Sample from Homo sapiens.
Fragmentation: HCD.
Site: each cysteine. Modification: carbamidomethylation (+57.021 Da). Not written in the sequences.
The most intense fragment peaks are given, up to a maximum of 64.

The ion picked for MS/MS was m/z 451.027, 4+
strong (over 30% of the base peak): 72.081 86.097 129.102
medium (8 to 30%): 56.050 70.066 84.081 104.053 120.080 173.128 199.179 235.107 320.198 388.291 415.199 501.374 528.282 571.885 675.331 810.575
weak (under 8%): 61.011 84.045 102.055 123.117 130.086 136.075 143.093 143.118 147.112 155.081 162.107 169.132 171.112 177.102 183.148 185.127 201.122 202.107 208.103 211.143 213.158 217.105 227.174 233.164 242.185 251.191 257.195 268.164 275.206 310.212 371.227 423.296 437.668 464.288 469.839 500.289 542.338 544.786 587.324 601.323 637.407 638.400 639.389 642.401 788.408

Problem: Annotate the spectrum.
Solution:
70.066  imm(P)
72.081  imm(V)
84.081  imm(K-NH3)
86.097  imm(L/I)
104.053  imm(M)
120.080  imm(F)
129.102  y1-H2O
130.086  y1-NH3
143.118  internal GL-CO
147.112  y1
155.081  b2
171.112  internal GL
183.148  internal PL-CO
199.179  internal LL-CO
211.143  internal PL
213.158  internal LV
227.174  internal LL
242.185  internal LK
251.191  y4²⁺
257.195  y2-H2O
268.164  b3
275.206  y2
310.212  internal PLV
388.291  y3
415.199  b4
423.296  internal PLVL
464.288  b5-CH4SO
469.839  y8²⁺
500.289  a5
501.374  y4
528.282  b5
544.786  b10²⁺
571.885  y10²⁺
601.323  b11²⁺
637.407  y11²⁺
810.575  y7

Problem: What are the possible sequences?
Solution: PGLM(ox)LMGFKPLVLLKK
Assignment confidence: 0.99
Next best: nothing close

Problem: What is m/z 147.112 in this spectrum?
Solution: The identity of the m/z 147.112 peak is y1: the last residue (K), charge 1+.

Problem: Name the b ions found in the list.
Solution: b2, b3, b4, b5, b10 and b11.

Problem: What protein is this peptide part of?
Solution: X-ray repair cross-complementing protein 6 (XRCC6, P12956), residues 343 to 358.